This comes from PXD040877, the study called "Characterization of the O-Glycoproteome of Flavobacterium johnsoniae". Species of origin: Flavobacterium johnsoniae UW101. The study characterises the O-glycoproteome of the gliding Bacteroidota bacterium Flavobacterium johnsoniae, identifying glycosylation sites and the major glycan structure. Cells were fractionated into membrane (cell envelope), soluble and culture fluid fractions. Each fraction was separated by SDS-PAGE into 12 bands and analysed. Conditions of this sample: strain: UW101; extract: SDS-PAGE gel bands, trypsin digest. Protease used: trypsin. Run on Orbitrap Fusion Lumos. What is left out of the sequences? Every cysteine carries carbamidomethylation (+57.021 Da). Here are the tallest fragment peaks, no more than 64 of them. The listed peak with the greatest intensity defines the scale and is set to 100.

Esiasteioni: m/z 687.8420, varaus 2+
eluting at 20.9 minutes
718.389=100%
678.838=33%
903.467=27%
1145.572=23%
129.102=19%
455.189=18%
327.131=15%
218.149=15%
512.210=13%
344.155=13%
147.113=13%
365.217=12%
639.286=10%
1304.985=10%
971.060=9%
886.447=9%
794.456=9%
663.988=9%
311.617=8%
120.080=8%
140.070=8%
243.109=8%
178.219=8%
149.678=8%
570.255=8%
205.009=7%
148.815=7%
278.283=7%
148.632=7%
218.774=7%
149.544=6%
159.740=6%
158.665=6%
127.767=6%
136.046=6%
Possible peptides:
  QTGGQGQPAGGAFAK (99%)
PTMs: none
Theoretical neutral mass: 1373.6688 Da
Share of listed intensity explained: 71%
Bond coverage: 7 of 14
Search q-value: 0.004
Measured neutral mass: 1373.669 Da
Peptide ends: one end was not made by the enzyme
Assignments: 147.113 (y1+ +K), 218.149 (y2+ +A), 365.217 (y3+ +F), 718.389 (y8+), 903.467 (y10+ +GQ), 1145.572 (y13+ +GGQ), 344.155 (b4+), 129.102 (y1-H2O+), 886.447 (y10-NH3+), 327.131 (b4-NH3+), 455.189 (b5-NH3+), 512.210 (b6-NH3+), 639.286 (b7-H2O+), 678.838 (parent-H2O++), 243.109 (GGQ internal), 120.080 (imm. F)